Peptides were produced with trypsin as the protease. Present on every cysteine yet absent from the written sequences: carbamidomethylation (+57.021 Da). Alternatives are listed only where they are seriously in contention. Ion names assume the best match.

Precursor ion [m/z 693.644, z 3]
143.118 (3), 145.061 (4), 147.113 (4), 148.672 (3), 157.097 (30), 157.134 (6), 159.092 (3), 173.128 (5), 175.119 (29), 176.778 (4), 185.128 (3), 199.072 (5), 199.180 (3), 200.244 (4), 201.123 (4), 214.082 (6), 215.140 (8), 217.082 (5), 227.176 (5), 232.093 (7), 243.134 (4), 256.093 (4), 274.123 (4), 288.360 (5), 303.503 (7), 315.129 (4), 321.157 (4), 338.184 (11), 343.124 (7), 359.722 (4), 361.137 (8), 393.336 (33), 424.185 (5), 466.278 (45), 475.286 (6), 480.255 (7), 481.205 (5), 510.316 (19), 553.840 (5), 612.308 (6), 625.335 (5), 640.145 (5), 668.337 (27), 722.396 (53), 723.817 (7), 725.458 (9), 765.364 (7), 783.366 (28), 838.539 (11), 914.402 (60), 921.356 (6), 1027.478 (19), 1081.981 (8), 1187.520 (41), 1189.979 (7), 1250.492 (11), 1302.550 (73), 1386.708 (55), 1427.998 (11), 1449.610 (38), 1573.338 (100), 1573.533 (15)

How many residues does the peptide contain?
It contains 18 residues.

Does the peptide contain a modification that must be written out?
None.

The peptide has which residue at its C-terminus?
Lysine, written K.

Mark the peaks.
147.11 (y1), 466.28 (y3), 668.34 (y5), 783.37 (y6), 914.40 (y7), 1027.48 (y8), 1187.52 (y9), 1302.55 (y10), 1449.61 (y11), 157.10 (b2), 145.06 (SG internal), 199.07 (SE-H2O internal), 214.08 (SGS-H2O internal), 215.14 (EL-CO internal), 217.08 (SE internal), 232.09 (SGS internal), 243.13 (EL internal), 274.12 (CI internal), 361.14 (SGSE internal)

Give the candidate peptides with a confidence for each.
GVSGSELFDCIMDSDYRK - 0.99